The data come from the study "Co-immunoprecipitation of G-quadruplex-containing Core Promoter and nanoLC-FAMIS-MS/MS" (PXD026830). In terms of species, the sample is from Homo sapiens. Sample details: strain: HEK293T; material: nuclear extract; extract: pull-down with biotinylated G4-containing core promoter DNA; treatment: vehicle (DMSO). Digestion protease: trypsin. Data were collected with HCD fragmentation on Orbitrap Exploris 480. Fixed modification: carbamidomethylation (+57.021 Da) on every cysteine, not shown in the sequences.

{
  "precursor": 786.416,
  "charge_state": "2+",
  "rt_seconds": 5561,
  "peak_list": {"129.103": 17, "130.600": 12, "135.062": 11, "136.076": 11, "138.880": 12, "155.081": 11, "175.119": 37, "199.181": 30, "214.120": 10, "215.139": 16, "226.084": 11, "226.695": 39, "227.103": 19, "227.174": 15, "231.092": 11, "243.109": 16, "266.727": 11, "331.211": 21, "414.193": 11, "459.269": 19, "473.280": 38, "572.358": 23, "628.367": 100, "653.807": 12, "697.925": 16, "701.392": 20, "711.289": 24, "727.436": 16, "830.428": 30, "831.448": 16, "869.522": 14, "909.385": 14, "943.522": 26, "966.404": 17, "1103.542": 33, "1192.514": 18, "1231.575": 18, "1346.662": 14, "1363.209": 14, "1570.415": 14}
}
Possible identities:
#1 LLNQCLEELQGVR (prob. 0.99)
PTMs: only the fixed ones | Monoisotopic mass: 1570.8137 Da | Intensity explained: 31% | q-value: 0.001 | From protein: Protein RRP5 homolog (PDCD11, Q14690) | Taxon: Homo sapiens | Neutral mass: 1570.817 Da | Peptide ends: one end was not made by the enzyme | Stretches of unproven order: N3-Q4, G11-V12
Identified fragments:
175.119: y(1)
331.211: y(3)
459.269: y(4)
572.358: y(5)
701.392: y(6)
830.428: y(7)
943.522: y(8)
1103.542: y(9)
227.174: b(2)
199.181: a(2)